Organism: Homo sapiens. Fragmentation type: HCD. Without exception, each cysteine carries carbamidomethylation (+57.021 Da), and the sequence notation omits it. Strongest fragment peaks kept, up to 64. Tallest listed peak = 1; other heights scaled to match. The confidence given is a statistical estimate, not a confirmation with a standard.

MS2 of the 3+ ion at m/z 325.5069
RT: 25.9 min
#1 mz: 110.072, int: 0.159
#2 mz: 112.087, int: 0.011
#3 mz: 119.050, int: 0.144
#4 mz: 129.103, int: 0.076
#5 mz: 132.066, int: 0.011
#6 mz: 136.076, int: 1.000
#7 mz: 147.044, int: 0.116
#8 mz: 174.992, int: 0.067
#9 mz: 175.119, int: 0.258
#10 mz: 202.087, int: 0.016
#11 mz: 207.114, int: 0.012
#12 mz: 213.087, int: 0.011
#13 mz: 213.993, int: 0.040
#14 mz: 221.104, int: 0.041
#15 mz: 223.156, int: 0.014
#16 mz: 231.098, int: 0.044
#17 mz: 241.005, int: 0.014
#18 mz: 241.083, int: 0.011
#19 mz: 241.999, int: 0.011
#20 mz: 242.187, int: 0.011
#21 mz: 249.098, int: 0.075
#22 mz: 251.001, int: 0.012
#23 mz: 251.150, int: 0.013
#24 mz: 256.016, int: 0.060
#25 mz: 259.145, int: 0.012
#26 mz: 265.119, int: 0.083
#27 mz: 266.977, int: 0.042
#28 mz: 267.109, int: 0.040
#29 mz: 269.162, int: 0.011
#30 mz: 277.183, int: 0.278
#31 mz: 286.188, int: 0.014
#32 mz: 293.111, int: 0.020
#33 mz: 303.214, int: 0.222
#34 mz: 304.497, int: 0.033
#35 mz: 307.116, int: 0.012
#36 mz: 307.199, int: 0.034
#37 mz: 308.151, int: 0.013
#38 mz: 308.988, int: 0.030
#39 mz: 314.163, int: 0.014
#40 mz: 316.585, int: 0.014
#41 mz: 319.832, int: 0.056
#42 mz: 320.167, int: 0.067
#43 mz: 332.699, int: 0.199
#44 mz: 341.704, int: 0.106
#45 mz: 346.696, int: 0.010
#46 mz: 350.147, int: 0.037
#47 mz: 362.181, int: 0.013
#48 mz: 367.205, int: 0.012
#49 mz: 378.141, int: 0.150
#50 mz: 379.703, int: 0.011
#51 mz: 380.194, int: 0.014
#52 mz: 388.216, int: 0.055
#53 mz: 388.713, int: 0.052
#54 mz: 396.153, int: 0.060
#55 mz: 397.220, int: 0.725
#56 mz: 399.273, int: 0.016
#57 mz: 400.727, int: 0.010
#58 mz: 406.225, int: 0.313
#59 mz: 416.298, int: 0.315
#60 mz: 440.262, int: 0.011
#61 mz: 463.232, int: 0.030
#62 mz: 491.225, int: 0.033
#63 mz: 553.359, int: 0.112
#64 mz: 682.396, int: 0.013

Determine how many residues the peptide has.
7 amino acid residues.

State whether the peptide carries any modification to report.
Nope.

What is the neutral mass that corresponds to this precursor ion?
(m/z − 1.00728) × 3 = 973.499 Da.

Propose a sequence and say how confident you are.
YEEHLKR (99%)

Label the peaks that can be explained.
175.12 y1; 303.21 y2; 416.30 y3; 553.36 y4; 277.18 y4 2+; 682.40 y5; 341.70 y5 2+; 406.23 y6 2+; 293.11 b2; 286.19 y2-NH3; 399.27 y3-NH3; 332.70 y5-H2O 2+; 397.22 y6-H2O 2+; 265.12 a2; 319.83 precursor-NH3 3+; 223.16 int HL-CO; 242.19 int LK; 249.10 int EH-H2O; 251.15 int HL; 267.11 int EH; 362.18 int EHL-H2O; 378.14 int EEH-H2O; 380.19 int EHL; 396.15 int EEH; 110.07 immonium H; 112.09 immonium R-NH3; 136.08 immonium Y; 320.17 precursor-NH3 3+ isotope